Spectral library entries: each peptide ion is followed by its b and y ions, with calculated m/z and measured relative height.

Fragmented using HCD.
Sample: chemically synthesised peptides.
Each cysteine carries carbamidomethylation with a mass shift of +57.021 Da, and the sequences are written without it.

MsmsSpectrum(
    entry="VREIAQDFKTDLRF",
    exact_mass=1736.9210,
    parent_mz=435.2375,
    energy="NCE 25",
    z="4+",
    masses=np.array([166.086, 193.113, 249.655, 256.177, 285.174, 322.187, 349.203, 385.219, 390.224, 390.536, 406.717, 414.216, 435.271, 463.758, 498.303, 521.272, 546.958, 550.298, 569.341, 585.301, 620.820, 651.346, 652.336, 697.399, 779.441, 926.509]),
    heights=np.array([40, 40, 40, 67, 107, 40, 40, 480, 200, 40, 13, 40, 906, 493, 999, 919, 93, 120, 546, 653, 373, 346, 107, 13, 80, 40]),
    ann=["y(1)", "b(3)²⁺", "b(4)²⁺", "b(2)", "b(5)²⁺", "y(2)", "b(6)²⁺", "b(3)", "y(6)²⁺", "y(9)³⁺", "b(7)²⁺", "y(10)³⁺", "y(3)", "y(7)²⁺", "b(4)", "y(8)²⁺", "y(13)³⁺", "y(4)", "b(5)", "y(9)²⁺", "y(10)²⁺", "y(5)", "b(11)²⁺", "b(6)", "y(6)", "y(7)"]
)

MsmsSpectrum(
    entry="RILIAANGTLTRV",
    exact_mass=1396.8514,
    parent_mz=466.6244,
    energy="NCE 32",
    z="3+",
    masses=np.array([118.086, 244.663, 270.192, 274.187, 284.202, 319.721, 375.235, 383.277, 405.253, 488.319, 496.361, 567.398, 589.367, 638.435, 646.388, 752.478, 760.431, 809.499, 831.468]),
    heights=np.array([130, 40, 50, 60, 40, 40, 529, 500, 80, 759, 769, 999, 240, 509, 350, 80, 220, 60, 40]),
    ann=["y(1)", "y(4)²⁺", "b(2)", "y(2)", "b(5)²⁺", "b(6)²⁺", "y(3)", "b(3)", "b(8)²⁺", "y(4)", "b(4)", "b(5)", "y(5)", "b(6)", "y(6)", "b(7)", "y(7)", "b(8)", "y(8)"]
)

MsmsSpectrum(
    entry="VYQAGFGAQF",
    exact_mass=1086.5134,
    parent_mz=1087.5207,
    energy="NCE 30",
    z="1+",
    masses=np.array([166.086, 263.139, 294.145, 365.182, 391.198, 422.203, 462.235, 519.256, 569.272, 626.293, 666.325, 697.330, 723.346, 794.383, 825.389, 922.442]),
    heights=np.array([30, 380, 849, 260, 999, 150, 370, 410, 270, 230, 310, 200, 200, 290, 70, 50]),
    ann=["y(1)", "b(2)", "y(2)", "y(3)", "b(3)", "y(4)", "b(4)", "b(5)", "y(5)", "y(6)", "b(6)", "y(7)", "b(7)", "b(8)", "y(8)", "b(9)"]
)

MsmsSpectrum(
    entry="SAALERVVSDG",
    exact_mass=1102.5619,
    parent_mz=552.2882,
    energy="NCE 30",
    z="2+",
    masses=np.array([159.076, 191.066, 230.114, 278.098, 343.198, 364.208, 628.341, 632.336, 727.410, 761.379, 826.478, 874.463, 913.510, 945.500]),
    heights=np.array([999, 380, 749, 410, 120, 70, 210, 230, 320, 779, 799, 689, 270, 839]),
    ann=["b(2)", "y(2)", "b(3)", "y(3)", "b(4)", "b(7)²⁺", "b(6)", "y(6)", "b(7)", "y(7)", "b(8)", "y(8)", "b(9)", "y(9)"]
)

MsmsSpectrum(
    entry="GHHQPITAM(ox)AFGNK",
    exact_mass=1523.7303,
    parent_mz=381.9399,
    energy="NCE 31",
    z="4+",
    masses=np.array([131.081, 147.113, 195.088, 230.606, 233.126, 261.156, 279.133, 318.177, 332.147, 335.675, 386.198, 421.717, 460.205, 465.246, 484.747, 495.235, 536.283, 670.342, 771.390, 842.427]),
    heights=np.array([10, 370, 150, 50, 60, 210, 60, 739, 160, 110, 260, 999, 250, 410, 50, 140, 280, 70, 30, 90]),
    ann=["y(2)²⁺", "y(1)", "b(2)", "b(4)²⁺", "y(4)²⁺", "y(2)", "b(5)²⁺", "y(3)", "b(3)", "b(6)²⁺", "b(7)²⁺", "b(8)²⁺", "b(4)", "y(4)", "y(9)²⁺", "b(9)²⁺", "y(5)", "b(6)", "b(7)", "b(8)"]
)

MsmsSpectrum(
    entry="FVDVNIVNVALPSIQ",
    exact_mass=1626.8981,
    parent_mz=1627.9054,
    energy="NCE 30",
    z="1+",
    masses=np.array([362.171, 444.245, 461.239, 575.282, 688.366, 787.435, 901.478, 1000.546, 1071.583, 1184.667]),
    heights=np.array([300, 529, 300, 519, 999, 490, 509, 689, 529, 260]),
    ann=["b(3)", "y(4)", "b(4)", "b(5)", "b(6)", "b(7)", "b(8)", "b(9)", "b(10)", "b(11)"]
)

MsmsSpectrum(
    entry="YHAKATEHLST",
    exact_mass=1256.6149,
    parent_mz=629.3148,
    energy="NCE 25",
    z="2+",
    masses=np.array([301.130, 372.167, 469.728, 526.270, 547.783, 569.786, 886.463, 938.448, 957.500]),
    heights=np.array([428, 143, 214, 999, 214, 642, 143, 143, 357]),
    ann=["b(2)", "b(3)", "b(8)²⁺", "b(9)²⁺", "y(10)²⁺", "b(10)²⁺", "y(8)", "b(8)", "y(9)"]
)

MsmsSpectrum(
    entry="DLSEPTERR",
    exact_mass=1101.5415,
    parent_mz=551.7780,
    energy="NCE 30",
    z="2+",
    masses=np.array([175.119, 229.118, 316.150, 329.685, 331.220, 394.206, 437.723, 494.265, 658.363, 874.438, 928.437]),
    heights=np.array([100, 110, 40, 340, 130, 30, 100, 999, 120, 50, 40]),
    ann=["y(1)", "b(2)", "b(3)", "y(5)²⁺", "y(2)", "y(6)²⁺", "y(7)²⁺", "y(8)²⁺", "y(5)", "y(7)", "b(8)"]
)

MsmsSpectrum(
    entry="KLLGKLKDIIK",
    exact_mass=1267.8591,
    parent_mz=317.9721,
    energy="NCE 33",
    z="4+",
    masses=np.array([147.113, 242.186, 260.197, 355.270, 365.247, 373.281, 412.292, 429.295, 457.805, 488.308, 514.347, 540.387, 616.403, 653.471, 729.487, 914.603]),
    heights=np.array([999, 289, 473, 26, 26, 131, 237, 53, 131, 210, 79, 53, 237, 26, 184, 26]),
    ann=["y(1)", "b(2)", "y(2)", "b(3)", "y(6)²⁺", "y(3)", "b(4)", "y(7)²⁺", "y(8)²⁺", "y(4)", "y(9)²⁺", "b(5)", "y(5)", "b(6)", "y(6)", "y(8)"]
)

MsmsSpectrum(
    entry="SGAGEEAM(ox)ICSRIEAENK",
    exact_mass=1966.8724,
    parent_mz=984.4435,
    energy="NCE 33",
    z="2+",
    masses=np.array([145.061, 147.113, 216.098, 261.156, 273.119, 390.198, 402.162, 461.235, 531.205, 590.278, 602.242, 703.362, 719.345, 749.277, 783.866, 859.463, 876.898, 912.417, 946.495, 1106.526, 1219.610, 1366.645, 1437.682, 1507.652, 1566.725, 1578.689, 1707.731]),
    heights=np.array([210, 230, 240, 999, 170, 180, 240, 519, 100, 190, 170, 100, 120, 100, 80, 90, 80, 180, 210, 699, 659, 210, 210, 200, 80, 70, 100]),
    ann=["b(2)", "y(1)", "b(3)", "y(2)", "b(4)", "y(3)", "b(5)", "y(4)", "b(6)", "y(5)", "b(7)", "y(6)", "y(12)²⁺", "b(8)", "y(13)²⁺", "y(7)", "y(15)²⁺", "y(16)²⁺", "y(8)", "y(9)", "y(10)", "y(11)", "y(12)", "b(14)", "y(13)", "b(15)", "b(16)"]
)

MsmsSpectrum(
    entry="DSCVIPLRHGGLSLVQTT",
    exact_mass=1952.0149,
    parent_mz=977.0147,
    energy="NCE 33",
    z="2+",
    masses=np.array([120.066, 203.066, 221.113, 349.172, 363.097, 462.165, 568.287, 575.249, 596.798, 653.340, 672.302, 689.894, 696.856, 753.398, 802.932, 818.462, 866.962, 917.486, 941.487, 1012.542, 1078.546, 1135.568, 1168.643, 1192.589, 1281.727, 1305.673, 1378.780, 1392.705, 1491.864, 1505.789, 1604.858]),
    heights=np.array([140, 40, 100, 130, 949, 999, 30, 210, 120, 350, 20, 70, 829, 450, 350, 140, 260, 50, 200, 50, 100, 50, 70, 30, 40, 70, 629, 30, 60, 40, 30]),
    ann=["y(1)", "b(2)", "y(2)", "y(3)", "b(3)", "b(4)", "b(10)²⁺", "b(5)", "b(11)²⁺", "b(12)²⁺", "b(6)", "y(13)²⁺", "b(13)²⁺", "b(14)²⁺", "b(15)²⁺", "y(8)", "b(16)²⁺", "b(17)²⁺", "b(8)", "y(10)", "b(9)", "b(10)", "y(11)", "b(11)", "y(12)", "b(12)", "y(13)", "b(13)", "y(14)", "b(14)", "b(15)"]
)

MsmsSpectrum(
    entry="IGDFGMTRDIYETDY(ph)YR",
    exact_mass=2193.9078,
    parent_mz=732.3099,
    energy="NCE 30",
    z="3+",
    masses=np.array([171.113, 175.119, 286.140, 497.227, 581.212, 696.239, 787.830, 797.287, 853.350, 881.861, 926.329, 955.395, 993.446, 1012.908, 1041.419, 1089.392, 1106.530]),
    heights=np.array([190, 110, 300, 100, 340, 230, 80, 450, 80, 869, 160, 669, 220, 529, 999, 210, 120]),
    ann=["b(2)", "y(1)", "b(3)", "b(9)²⁺", "y(3)", "y(4)", "y(11)²⁺", "y(5)", "y(12)²⁺", "y(13)²⁺", "y(6)", "y(14)²⁺", "b(9)", "y(15)²⁺", "y(16)²⁺", "y(7)", "b(10)"]
)

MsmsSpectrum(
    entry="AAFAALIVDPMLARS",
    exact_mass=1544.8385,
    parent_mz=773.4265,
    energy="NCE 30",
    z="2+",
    masses=np.array([143.081, 262.151, 290.150, 333.188, 361.187, 432.224, 446.272, 545.308, 658.392, 674.365, 757.461, 789.392, 888.461, 1001.545, 1114.629, 1185.666, 1256.703]),
    heights=np.array([10, 30, 270, 90, 240, 310, 50, 340, 80, 999, 10, 260, 549, 480, 310, 180, 60]),
    ann=["b(2)", "y(2)", "b(3)", "y(3)", "b(4)", "b(5)", "y(4)", "b(6)", "b(7)", "y(6)", "b(8)", "y(7)", "y(8)", "y(9)", "y(10)", "y(11)", "y(12)"]
)

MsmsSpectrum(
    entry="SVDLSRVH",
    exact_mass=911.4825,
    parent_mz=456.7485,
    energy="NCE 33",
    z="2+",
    masses=np.array([156.077, 187.108, 255.145, 302.135, 306.185, 363.698, 411.246, 413.233, 498.278, 611.362, 658.352, 726.389, 757.420, 825.458]),
    heights=np.array([150, 210, 40, 130, 40, 60, 30, 30, 270, 300, 70, 999, 20, 10]),
    ann=["y(1)", "b(2)", "y(2)", "b(3)", "y(5)²⁺", "y(6)²⁺", "y(3)", "y(7)²⁺", "y(4)", "y(5)", "b(6)", "y(6)", "b(7)", "y(7)"]
)